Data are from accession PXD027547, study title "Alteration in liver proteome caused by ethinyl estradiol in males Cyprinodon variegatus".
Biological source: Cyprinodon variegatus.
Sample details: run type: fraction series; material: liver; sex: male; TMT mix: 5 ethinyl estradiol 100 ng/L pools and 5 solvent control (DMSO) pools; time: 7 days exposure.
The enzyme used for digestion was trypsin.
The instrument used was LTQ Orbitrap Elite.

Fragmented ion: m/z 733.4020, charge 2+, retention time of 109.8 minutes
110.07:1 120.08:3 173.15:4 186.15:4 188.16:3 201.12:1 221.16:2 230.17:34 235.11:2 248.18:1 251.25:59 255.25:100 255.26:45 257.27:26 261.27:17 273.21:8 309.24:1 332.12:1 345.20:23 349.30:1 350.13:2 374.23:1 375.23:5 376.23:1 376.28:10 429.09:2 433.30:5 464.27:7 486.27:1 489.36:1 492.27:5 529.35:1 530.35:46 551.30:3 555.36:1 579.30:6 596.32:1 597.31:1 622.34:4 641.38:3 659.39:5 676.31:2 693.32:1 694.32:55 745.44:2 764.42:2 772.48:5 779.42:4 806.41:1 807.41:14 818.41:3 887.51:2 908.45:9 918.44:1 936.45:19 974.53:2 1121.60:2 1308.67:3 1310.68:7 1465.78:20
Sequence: [+229.1629]-DFSDLEPGK[+229.1629]
ID confidence: near certain, 99%
Molecular formula: C60[13C]8H106N12[15N]2O21; Theoretical neutral mass: 1464.7866 Da; Error: +1.9 ppm; Source protein: Alpha-1,4 glucan phosphorylase (A0A3Q2CIL7); Residues whose order the peaks leave open: none
Identified fragments: y1 at 376.28; y2 at 433.30; y3 at 530.35; y4 at 659.39; y5 at 772.48; y6 at 887.51; y7 at 974.53; y8 at 1121.60; b1 at 345.20; b2 at 492.27; b3 at 579.30; b4 at 694.32; b5 at 807.41; b6 at 936.45; y4-H2O at 641.38; b4-H2O at 676.31; b6-H2O at 918.44; a2 at 464.27; a3 at 551.30; a5 at 779.42; a6 at 908.45; internal FSD-H2O at 332.12; internal FSD at 350.13; immonium F at 120.08; whole tag at 230.17